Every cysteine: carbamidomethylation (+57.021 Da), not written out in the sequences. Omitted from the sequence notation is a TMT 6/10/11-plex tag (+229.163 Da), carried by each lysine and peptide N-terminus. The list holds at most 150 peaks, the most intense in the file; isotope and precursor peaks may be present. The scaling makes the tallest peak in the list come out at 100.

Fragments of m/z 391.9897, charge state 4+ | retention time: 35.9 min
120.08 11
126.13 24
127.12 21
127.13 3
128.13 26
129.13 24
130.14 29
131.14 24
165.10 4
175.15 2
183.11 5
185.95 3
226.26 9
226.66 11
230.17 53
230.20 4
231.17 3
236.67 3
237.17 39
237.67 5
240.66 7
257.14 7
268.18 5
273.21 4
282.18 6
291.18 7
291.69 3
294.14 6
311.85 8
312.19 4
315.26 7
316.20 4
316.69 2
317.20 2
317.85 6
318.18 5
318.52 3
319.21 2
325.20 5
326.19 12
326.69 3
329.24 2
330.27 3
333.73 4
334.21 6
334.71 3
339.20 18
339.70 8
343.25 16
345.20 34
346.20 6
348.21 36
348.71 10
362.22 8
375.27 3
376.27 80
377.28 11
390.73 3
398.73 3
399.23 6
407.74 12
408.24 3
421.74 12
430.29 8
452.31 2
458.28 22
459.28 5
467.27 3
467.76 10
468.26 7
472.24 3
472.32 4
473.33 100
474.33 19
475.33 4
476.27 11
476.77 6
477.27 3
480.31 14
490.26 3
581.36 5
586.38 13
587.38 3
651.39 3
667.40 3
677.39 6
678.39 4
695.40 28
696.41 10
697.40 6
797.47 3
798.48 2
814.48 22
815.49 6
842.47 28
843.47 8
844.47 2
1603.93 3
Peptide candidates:
* LHTNFHIPK - 0.99
PTMs: only the fixed ones; Elemental formula: C68[13C]8H119N17[15N]2O16; Monoisotopic mass: 1563.9291 Da; Error: +0.4 ppm; Bond coverage: 8 of 8; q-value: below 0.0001; Species: Homo sapiens; Measured neutral mass: 1563.930 Da
Fragment ions: 120.08 is Imm-F | 126.13 is reporter ion | 127.12 is reporter ion | 127.13 is reporter ion | 128.13 is reporter ion | 129.13 is reporter ion | 130.14 is reporter ion | 131.14 is reporter ion | 230.17 is cleaved tag | 231.17 is cleaved tag M+1 | 237.17 is y2++ | 237.67 is y2++ M+1 | 240.66 is b2++ | 282.18 is b3-H2O++ | 291.18 is b3++ | 291.69 is b3++ M+1 | 315.26 is a1+ | 339.20 is b4-H2O++ | 339.70 is b4-H2O++ M+1 | 343.25 is b1+ | 348.21 is b4++ | 348.71 is b4++ M+1 | 376.27 is y1+ | 377.28 is y1+ M+1 | 421.74 is b5++ | 452.31 is a2+ | 473.33 is y2+ | 474.33 is y2+ M+1 | 475.33 is y2+ M+2 | 480.31 is b2+ | 490.26 is b6++ | 581.36 is b3+ | 677.39 is b4-H2O+ | 695.40 is b4+ | 696.41 is b4+ M+1 | 814.48 is a5+ | 815.49 is a5+ M+1 | 842.47 is b5+ | 843.47 is b5+ M+1 | 844.47 is b5+ M+2

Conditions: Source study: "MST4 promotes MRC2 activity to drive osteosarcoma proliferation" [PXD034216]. Species sampled: Homo sapiens. Recorded for this sample: strain: SaOS-2; material: osteosarcoma cells; tmt mix: MST4 overexpression and empty vector control, three replicates each. Protein digestion was performed with trypsin. Fragmentation by HCD; spectra measured on Orbitrap Fusion.